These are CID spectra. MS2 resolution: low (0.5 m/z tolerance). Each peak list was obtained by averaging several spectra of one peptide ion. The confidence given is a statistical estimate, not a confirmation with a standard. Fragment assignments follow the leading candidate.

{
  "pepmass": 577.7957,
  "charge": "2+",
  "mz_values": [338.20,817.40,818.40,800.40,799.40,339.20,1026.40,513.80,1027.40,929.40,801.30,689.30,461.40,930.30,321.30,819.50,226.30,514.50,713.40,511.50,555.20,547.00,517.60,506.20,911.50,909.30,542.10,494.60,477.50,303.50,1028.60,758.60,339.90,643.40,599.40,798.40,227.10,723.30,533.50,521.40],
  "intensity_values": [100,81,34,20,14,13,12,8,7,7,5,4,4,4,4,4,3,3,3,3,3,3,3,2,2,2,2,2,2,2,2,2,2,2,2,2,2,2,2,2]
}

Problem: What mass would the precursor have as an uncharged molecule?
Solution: Mass (neutral) 1153.577 Da, computed as (m/z − 1.00728) × 2.

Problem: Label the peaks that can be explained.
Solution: 338.20 is y2; 713.40 is y5; 800.40 is y6; 929.40 is y7; 1026.40 is y8; 513.80 is y8++; 226.30 is b2; 555.20 is b5; 817.40 is b7; 321.30 is y2-NH3; 911.50 is y7-H2O; 799.40 is b7-H2O; 801.30 is y6 iso1; 818.40 is b7 iso1; 930.30 is y7 iso1; 1027.40 is y8 iso1

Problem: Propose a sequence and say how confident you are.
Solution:
  KPESIFDYR (0.99)

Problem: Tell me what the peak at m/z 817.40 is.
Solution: That's b7 at m/z 817.40, in other words the first 7 residues (KPESIFD), charge 1+.

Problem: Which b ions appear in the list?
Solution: b2, b5 and b7.